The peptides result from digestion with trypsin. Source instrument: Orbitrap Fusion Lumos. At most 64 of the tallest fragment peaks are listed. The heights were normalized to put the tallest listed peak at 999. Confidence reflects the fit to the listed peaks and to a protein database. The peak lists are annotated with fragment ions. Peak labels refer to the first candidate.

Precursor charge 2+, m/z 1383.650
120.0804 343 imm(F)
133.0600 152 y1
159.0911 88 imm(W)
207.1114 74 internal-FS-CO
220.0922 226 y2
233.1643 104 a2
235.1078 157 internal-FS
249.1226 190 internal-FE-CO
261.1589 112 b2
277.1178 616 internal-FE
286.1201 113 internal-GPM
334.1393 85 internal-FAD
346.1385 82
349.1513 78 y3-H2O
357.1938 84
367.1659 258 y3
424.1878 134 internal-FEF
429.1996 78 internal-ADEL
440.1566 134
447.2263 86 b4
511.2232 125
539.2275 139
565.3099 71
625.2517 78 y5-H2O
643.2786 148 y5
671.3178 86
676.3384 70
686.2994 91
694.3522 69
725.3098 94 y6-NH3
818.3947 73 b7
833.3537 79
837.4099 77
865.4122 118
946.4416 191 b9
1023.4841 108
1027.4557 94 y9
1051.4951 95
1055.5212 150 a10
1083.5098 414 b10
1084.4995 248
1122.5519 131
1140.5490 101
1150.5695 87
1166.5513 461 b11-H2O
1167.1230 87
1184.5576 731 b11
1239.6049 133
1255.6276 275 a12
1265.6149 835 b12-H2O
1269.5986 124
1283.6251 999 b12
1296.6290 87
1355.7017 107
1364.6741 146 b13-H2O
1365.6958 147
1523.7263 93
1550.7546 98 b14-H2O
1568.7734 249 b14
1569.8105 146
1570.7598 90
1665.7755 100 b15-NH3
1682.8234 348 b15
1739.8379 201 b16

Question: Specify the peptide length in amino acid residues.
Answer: The peptide is 25 residues long.

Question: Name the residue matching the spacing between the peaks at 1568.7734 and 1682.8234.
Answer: The gap amounts to 114.0500; the matching residue is asparagine (N) at residue mass 114.0429.

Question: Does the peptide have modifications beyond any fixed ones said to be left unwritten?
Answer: No reportable modification.

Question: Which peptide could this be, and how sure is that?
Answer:
  LFADELEGAHTVVWNGPMGVFEFSN (confidence 99%)

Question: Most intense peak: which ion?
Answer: m/z 1283.6251 is b12: the first 12 residues (LFADELEGAHTV), charge 1+.

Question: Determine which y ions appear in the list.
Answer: y1, y2, y3, y5 and y9.